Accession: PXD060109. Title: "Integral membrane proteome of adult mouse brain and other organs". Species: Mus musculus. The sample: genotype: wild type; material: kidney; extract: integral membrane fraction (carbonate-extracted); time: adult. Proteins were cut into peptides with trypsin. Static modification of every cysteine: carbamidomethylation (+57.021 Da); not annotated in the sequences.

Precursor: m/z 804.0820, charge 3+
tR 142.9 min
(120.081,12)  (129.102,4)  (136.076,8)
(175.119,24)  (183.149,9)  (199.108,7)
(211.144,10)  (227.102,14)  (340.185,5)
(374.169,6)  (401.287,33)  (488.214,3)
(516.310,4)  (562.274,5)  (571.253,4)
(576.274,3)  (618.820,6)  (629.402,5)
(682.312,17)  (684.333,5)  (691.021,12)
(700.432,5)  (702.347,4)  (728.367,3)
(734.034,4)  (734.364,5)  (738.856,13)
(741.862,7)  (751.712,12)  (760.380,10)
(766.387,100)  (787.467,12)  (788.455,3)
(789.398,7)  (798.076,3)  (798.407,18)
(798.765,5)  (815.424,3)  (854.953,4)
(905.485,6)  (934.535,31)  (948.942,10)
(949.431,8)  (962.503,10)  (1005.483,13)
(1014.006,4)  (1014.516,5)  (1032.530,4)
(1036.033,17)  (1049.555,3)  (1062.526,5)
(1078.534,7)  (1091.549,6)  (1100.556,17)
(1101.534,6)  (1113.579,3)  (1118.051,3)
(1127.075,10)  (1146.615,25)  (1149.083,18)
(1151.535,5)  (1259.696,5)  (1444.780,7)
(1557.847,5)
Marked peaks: none
Interpretation: unknown